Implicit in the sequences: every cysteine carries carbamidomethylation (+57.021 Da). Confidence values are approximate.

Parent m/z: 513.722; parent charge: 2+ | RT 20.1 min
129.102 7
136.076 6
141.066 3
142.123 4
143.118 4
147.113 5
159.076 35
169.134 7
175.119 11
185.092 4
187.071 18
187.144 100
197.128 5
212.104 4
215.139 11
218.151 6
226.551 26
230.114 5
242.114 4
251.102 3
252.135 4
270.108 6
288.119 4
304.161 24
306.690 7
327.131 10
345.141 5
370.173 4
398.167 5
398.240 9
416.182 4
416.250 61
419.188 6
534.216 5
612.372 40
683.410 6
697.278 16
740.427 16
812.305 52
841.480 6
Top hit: TIDYDDER (prob. 0.99)
Mods: none
Elemental formula: C42H63N11O19
Calculated monoisotopic mass: 1025.4302 Da
Bond coverage: 6 of 7
Measured neutral mass: 1025.429 Da
Order taken from the database: T1-I2
Fragment annotation:
immonium Y: 136.076
y1: 175.119
a2: 187.144
b2-H2O: 197.128
b2: 215.139
y2: 304.161
y3: 419.188
y4: 534.216
y5: 697.278
y6: 812.305

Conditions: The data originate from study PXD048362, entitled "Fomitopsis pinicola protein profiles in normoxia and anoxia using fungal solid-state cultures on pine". The sample material stems from Fomitopsis pinicola. Digest: trypsin. Recorded on Orbitrap Exploris 480.